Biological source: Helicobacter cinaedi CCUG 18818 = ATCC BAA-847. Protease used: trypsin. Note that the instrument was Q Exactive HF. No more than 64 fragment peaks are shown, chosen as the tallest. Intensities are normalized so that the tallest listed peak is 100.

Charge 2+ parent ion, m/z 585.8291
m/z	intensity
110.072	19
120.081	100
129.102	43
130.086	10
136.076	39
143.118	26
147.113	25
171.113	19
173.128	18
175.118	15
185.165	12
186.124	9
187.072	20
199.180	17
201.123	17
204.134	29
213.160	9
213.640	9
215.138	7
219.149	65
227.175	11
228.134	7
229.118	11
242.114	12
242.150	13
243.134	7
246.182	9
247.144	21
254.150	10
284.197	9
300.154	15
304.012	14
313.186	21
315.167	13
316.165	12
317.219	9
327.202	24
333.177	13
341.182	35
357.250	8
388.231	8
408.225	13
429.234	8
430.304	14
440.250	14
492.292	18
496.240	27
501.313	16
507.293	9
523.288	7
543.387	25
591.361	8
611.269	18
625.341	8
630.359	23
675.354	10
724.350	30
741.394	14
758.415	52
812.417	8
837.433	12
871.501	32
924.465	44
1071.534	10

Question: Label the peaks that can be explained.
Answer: 175.118 is y1+ | 388.231 is y3+ | 501.313 is y4+ | 630.359 is y5+ | 758.415 is y6+ | 871.501 is y7+ | 187.072 is b2+ | 300.154 is b3+ | 741.394 is y6-NH3+ | 523.288 is b5-H2O+

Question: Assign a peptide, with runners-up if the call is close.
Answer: EGIIQELVNR
ID confidence: near certain
Also possible: none

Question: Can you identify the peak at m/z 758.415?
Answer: At m/z 758.415 the ion is y6+, which denotes the last 6 residues (QELVNR), charge 1+.

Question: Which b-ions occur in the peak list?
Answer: b2 and b3.

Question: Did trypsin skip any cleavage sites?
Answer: It has none.

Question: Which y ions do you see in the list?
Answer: y1, y3, y4, y5, y6 and y7.